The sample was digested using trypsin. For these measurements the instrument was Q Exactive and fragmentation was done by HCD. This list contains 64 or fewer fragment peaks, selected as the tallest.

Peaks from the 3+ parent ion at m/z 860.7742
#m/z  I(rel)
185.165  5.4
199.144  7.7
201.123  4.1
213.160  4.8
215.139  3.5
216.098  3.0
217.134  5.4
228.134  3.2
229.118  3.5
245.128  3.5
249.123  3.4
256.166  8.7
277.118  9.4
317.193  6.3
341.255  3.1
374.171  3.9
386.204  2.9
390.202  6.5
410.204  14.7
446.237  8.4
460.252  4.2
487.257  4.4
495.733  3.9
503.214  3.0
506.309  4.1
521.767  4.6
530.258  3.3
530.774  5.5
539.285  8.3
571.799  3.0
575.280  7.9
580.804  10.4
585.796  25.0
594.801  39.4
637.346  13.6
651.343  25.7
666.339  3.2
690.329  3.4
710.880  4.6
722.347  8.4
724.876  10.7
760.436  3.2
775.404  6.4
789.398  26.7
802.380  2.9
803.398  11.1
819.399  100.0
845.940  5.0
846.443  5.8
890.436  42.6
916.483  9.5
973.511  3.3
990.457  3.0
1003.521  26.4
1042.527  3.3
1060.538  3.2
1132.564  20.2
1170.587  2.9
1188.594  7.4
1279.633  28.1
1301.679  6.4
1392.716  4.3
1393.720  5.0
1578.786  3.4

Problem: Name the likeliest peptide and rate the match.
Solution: VVGLHC(cam)HIGSQIFELAPFEEAAR
Confidence: confident, 99%
Could also be: -

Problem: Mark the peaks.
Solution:
199.144	b2
216.098	internal SQ
217.134	internal PF-CO
245.128	internal PF
249.123	internal FE-CO
256.166	b3
277.118	internal FE
317.193	y3
374.171	internal PFE
386.204	internal IGSQ
390.202	internal IFE
410.204	y7++
446.237	y4
487.257	b9++
503.214	internal PFEE
506.309	b5
521.767	b10-H2O++
530.774	b10++
575.280	y5
585.796	b11-H2O++
594.801	b11++
651.343	b12++
666.339	b6
722.347	y6
724.876	b13++
775.404	a7
789.398	b14++
802.380	y7-NH3
803.398	b7
819.399	y7
845.940	b15++
846.443	b15++ isotope
890.436	y8
916.483	b8
973.511	b9
1003.521	y9
1042.527	b10-H2O
1060.538	b10
1132.564	y10
1170.587	b11-H2O
1188.594	b11
1279.633	y11
1301.679	b12
1392.716	y12
1393.720	y12 isotope